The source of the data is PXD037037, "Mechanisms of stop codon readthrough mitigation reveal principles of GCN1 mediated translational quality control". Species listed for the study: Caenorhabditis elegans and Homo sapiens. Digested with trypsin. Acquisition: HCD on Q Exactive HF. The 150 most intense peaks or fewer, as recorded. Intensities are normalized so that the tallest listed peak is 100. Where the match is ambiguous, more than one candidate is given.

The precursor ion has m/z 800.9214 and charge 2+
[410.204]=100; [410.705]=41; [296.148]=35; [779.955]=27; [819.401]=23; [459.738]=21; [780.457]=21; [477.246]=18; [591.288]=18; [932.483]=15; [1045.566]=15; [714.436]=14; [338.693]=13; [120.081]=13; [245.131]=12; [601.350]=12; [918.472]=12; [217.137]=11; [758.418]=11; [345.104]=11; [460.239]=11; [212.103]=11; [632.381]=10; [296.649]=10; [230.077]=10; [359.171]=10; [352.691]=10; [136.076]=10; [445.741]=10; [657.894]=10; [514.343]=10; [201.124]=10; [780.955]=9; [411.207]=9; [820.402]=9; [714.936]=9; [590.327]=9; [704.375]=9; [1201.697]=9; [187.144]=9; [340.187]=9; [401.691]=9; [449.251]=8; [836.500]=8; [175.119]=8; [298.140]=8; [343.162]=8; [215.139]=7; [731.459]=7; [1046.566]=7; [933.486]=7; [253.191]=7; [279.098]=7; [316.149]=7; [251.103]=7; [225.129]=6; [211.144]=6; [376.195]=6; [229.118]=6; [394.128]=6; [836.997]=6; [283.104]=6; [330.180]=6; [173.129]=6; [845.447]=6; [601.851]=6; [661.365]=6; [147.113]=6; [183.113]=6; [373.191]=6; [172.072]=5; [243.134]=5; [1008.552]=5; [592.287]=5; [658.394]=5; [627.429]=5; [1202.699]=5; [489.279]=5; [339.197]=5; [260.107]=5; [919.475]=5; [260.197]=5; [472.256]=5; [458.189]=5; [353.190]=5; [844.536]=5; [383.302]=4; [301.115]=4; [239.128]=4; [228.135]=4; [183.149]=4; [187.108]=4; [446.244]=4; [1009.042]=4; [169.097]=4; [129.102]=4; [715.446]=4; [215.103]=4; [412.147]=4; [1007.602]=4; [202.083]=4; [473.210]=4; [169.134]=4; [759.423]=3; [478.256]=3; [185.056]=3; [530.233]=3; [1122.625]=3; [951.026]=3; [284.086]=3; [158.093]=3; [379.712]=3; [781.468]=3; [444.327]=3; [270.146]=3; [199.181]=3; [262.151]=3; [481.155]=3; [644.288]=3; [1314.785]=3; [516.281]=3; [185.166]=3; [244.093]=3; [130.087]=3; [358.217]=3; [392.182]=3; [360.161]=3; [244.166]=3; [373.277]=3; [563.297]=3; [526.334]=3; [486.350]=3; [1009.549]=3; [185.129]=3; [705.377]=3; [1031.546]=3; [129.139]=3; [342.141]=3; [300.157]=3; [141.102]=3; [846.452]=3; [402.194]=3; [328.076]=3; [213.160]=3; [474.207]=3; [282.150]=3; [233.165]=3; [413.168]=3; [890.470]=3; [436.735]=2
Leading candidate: LSDYDYLVGMALIK
How sure: very likely, 90%
PTMs: none; Formula: C74H117N15O22S; Bonds covered: 9 of 13; Protein's organism: Caenorhabditis elegans; Precursor neutral mass: 1599.828 Da
Peak assignments: 632.381 is y6, 136.076 is Imm-Y, 201.124 is b2, 298.140 is b3-H2O, 316.149 is b3, 173.129 is a2, 147.113 is y1, 183.113 is b2-H2O, 260.197 is y2, 844.536 is y8, 129.102 is y1-H2O, 1007.602 is y9, 1122.625 is y10, 130.087 is y1-NH3, 373.277 is y3